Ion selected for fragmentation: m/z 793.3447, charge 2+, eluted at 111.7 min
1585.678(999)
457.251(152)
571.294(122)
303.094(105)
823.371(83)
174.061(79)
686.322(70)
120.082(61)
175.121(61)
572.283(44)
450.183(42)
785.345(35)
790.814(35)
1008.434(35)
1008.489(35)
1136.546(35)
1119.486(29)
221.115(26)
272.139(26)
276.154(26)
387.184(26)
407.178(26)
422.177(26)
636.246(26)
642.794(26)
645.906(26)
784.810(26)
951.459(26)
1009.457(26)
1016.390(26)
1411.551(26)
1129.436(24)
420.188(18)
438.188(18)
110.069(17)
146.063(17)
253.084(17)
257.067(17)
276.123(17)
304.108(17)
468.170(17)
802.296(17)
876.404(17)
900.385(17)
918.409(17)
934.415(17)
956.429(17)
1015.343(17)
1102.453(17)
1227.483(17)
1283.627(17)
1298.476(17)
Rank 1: [+42.0106]-MEFQGQHDNPANR, probability 99%
Modified residues: acetylation on the N-terminus | Monoisotopic mass: 1584.6739 Da | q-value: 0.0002
Annotation:
1585.678(999) p
457.251(152) y4
571.294(122) y5
303.094(105) unknown
823.371(83) y7
174.061(79) b1
686.322(70) y6
120.082(61) imm. F
175.121(61) y1
572.283(44) unknown
450.183(42) unknown
785.345(35) unknown
790.814(35) unknown
1008.434(35) unknown
1008.489(35) unknown
1136.546(35) unknown
1119.486(29) y10-NH3
221.115(26) unknown
272.139(26) y2-NH3
276.154(26) unknown
387.184(26) unknown
407.178(26) unknown
422.177(26) a3
636.246(26) unknown
642.794(26) unknown
645.906(26) unknown
784.810(26) unknown
951.459(26) unknown
1009.457(26) unknown
1016.390(26) unknown
1411.551(26) b12
1129.436(24) b9
420.188(18) unknown
438.188(18) unknown
110.069(17) imm. H
146.063(17) a1
253.084(17) unknown
257.067(17) unknown
276.123(17) unknown
304.108(17) unknown
468.170(17) unknown
802.296(17) unknown
876.404(17) unknown
900.385(17) b7
918.409(17) unknown
934.415(17) y8-NH3
956.429(17) unknown
1015.343(17) unknown
1102.453(17) unknown
1227.483(17) unknown
1283.627(17) unknown
1298.476(17) unknown

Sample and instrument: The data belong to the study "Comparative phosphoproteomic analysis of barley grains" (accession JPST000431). Sample details: organism: Hordeum vulgare; material: seed embryo; extract: phosphopeptide enrichment (HAMMOC). Proteins were cut into peptides with trypsin. Spectra were acquired on TripleTOF 5600.